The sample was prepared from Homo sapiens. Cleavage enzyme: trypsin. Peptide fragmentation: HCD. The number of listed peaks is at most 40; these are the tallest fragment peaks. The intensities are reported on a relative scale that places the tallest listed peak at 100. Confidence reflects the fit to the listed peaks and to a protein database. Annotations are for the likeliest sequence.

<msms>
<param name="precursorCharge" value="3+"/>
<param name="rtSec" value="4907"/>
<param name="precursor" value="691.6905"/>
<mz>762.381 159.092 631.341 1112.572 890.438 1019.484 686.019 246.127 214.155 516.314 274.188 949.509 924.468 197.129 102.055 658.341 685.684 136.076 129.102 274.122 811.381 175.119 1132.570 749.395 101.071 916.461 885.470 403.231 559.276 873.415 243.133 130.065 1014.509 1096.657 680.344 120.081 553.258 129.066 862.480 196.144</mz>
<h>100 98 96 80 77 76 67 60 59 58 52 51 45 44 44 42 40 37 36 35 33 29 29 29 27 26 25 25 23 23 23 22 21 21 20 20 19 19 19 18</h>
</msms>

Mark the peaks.
175.119 y1
274.188 y2
403.231 y3
516.314 y4
631.341 y5
762.381 y6
890.438 y7
1019.484 y8
1132.570 y9
916.461 y15 2+
873.415 y7-NH3
553.258 b5-H2O
811.381 b7-NH3
924.468 b8-NH3
101.071 a1
214.155 a2
685.684 p-H2O 3+
686.019 p-NH3 3+
243.133 int. LE
102.055 immonium E

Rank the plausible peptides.
1. QLEEAKELLEQMDLEVR: 99%

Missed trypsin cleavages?
Missed cleavages: 1; C-terminal to K6.

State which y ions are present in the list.
y1, y2, y3, y4, y5, y6, y7, y8, y9 and y15.